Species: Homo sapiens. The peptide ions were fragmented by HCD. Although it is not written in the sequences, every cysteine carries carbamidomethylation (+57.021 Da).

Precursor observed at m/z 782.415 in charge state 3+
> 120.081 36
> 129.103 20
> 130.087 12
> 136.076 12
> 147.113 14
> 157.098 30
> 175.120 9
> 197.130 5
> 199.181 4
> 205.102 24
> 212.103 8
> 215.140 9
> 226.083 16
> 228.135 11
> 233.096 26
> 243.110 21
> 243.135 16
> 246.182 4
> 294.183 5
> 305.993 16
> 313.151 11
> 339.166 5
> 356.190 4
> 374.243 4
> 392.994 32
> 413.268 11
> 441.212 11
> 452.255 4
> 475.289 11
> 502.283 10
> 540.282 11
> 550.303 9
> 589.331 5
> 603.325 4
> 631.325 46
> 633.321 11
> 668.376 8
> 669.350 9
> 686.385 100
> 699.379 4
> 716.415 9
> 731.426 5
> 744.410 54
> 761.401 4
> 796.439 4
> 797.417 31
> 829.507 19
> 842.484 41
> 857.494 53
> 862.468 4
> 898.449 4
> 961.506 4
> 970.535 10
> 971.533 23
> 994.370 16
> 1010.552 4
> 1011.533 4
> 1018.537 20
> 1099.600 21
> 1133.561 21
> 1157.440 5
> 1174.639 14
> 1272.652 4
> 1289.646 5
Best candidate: RTMLELLNQLDGFQPNTQVK
Match probability: 0.99
Modified residues: none | Elemental formula: C102H169N29O32S | Theoretical neutral mass: 2344.2209 Da | Backbone bonds with an ion: 15 of 19 | Taxon: Homo sapiens
Fragment annotation:
- 120.081: imm F
- 129.103: y(1)-H2O
- 130.087: y(1)-NH3
- 147.113: y(1)
- 205.102: int(TM-CO)
- 212.103: int(PN)
- 228.135: int(LN)
- 233.096: int(TM)
- 243.110: int(NQ)
- 243.135: b(4)-NH3^2
- 246.182: y(2)
- 313.151: int(PNT)
- 374.243: y(3)
- 441.212: int(QPNT)
- 475.289: y(4)
- 502.283: b(4)
- 540.282: int(PNTQV)
- 550.303: b(9)^2
- 589.331: y(5)
- 631.325: b(5)
- 668.376: y(6)-H2O
- 686.385: y(6)
- 716.415: a(6)
- 744.410: b(6)
- 796.439: y(7)-H2O
- 797.417: y(7)-NH3
- 857.494: b(7)
- 961.506: y(8)
- 971.533: b(8)
- 1018.537: y(9)
- 1099.600: b(9)
- 1133.561: y(10)